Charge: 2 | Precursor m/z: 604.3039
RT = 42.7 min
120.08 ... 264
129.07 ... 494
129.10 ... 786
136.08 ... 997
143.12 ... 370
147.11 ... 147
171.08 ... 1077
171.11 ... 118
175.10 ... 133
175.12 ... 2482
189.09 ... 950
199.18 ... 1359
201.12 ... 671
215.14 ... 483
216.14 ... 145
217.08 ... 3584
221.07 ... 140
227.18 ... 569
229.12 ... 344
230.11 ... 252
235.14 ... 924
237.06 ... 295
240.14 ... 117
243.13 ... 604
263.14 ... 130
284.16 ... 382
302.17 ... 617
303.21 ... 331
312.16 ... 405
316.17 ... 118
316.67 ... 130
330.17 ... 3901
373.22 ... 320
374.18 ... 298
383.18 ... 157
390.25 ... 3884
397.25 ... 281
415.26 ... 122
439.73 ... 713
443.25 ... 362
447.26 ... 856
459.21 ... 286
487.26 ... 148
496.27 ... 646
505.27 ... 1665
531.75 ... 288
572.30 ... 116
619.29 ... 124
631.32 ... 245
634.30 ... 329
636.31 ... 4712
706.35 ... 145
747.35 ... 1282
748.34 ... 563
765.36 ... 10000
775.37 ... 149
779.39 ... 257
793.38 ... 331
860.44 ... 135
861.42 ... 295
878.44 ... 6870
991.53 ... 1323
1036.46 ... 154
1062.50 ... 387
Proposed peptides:
  TDIIEMDSKR [99%]
Chemical formula: C49H86N14O19S | Calculated monoisotopic mass: 1206.5914 Da | Precursor mass error: +1.5 ppm | From protein: Rab5 GDP/GTP exchange factor (RABGEF1, Q9UJ41) | Organism: Homo sapiens | Order taken from the database: T1-D2
Assigned peaks:
y1: 175.12
a2: 189.09
II-CO internal: 199.18
DI-CO internal: 201.12
IE-CO internal: 215.14
SK internal: 216.14
b2: 217.08
II internal: 227.18
DI internal: 229.12
IE internal: 243.13
a3: 302.17
y2: 303.21
b3-H2O: 312.16
b3: 330.17
y3-NH3: 373.22
y6-H2O^2: 374.18
y6^2: 383.18
y3: 390.25
a4: 415.26
y7^2: 439.73
b4: 443.25
y4-H2O: 487.26
y8^2: 496.27
y4: 505.27
b5: 572.30
y5-NH3: 619.29
y5: 636.31
y6-H2O: 747.35
y6: 765.36
y7-H2O: 860.44
y7-NH3: 861.42
y7: 878.44
y8: 991.53

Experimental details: The biological material was derived from Homo sapiens. Fragmentation mode: HCD.